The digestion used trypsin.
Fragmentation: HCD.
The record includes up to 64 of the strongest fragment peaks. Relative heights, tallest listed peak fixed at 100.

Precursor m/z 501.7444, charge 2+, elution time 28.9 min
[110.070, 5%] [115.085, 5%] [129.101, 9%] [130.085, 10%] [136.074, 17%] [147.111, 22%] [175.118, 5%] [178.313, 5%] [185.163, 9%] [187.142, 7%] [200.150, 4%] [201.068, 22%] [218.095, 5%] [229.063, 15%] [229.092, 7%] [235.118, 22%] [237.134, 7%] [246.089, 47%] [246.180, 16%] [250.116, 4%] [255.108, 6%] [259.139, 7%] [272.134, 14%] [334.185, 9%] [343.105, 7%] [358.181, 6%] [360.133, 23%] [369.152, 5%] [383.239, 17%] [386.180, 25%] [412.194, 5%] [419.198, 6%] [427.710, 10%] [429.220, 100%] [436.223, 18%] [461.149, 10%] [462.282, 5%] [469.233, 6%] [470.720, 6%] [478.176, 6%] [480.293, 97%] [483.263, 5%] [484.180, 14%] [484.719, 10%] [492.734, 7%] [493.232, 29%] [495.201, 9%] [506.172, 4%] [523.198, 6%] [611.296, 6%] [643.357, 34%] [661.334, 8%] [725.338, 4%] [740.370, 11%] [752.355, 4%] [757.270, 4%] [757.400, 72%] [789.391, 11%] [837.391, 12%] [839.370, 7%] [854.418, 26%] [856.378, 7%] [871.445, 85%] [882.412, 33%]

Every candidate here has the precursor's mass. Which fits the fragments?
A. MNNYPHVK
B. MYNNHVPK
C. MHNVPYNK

Selected: A, MNNYPHVK.

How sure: 99%
Identified fragments:
| m/z | ion |
|---|---|
| 147.111 | y(1) |
| 246.180 | y(2) |
| 383.239 | y(3) |
| 480.293 | y(4) |
| 643.357 | y(5) |
| 757.400 | y(6) |
| 871.445 | y(7) |
| 436.223 | y(7)²⁺ |
| 246.089 | b(2) |
| 360.133 | b(3) |
| 523.198 | b(4) |
| 856.378 | b(7) |
| 129.101 | y(1)-H2O |
| 130.085 | y(1)-NH3 |
| 462.282 | y(4)-H2O |
| 740.370 | y(6)-NH3 |
| 854.418 | y(7)-NH3 |
| 427.710 | y(7)-NH3²⁺ |
| 229.063 | b(2)-NH3 |
| 343.105 | b(3)-NH3 |
| 506.172 | b(4)-NH3 |
| 218.095 | a(2) |
| 495.201 | a(4) |
| 492.734 | parent-H2O²⁺ |
| 493.232 | parent-NH3²⁺ |
| 229.092 | internal NN |
| 235.118 | internal PH |
| 237.134 | internal HV |
| 334.185 | internal PHV |
| 110.070 | imm(H) |
| 136.074 | imm(Y) |